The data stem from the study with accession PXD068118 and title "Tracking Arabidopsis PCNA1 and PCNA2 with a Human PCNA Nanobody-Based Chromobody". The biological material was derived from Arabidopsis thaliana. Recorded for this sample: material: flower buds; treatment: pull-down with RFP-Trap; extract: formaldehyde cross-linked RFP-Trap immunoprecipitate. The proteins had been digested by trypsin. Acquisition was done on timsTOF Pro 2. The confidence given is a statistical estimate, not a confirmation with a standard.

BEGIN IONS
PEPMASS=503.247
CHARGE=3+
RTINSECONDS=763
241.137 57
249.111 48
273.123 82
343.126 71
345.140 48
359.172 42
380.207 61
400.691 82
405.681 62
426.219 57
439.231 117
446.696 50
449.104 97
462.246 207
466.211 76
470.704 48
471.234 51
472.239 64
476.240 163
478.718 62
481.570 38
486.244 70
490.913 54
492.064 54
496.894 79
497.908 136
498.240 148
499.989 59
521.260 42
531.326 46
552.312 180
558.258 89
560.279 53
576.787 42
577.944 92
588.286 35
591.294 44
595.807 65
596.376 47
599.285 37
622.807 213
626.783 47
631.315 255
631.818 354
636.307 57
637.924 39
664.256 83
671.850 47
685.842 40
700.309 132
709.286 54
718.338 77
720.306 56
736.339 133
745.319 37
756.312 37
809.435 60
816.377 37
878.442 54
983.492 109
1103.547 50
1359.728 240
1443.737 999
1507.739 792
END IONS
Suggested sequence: none found
Observed mass: 1506.719 Da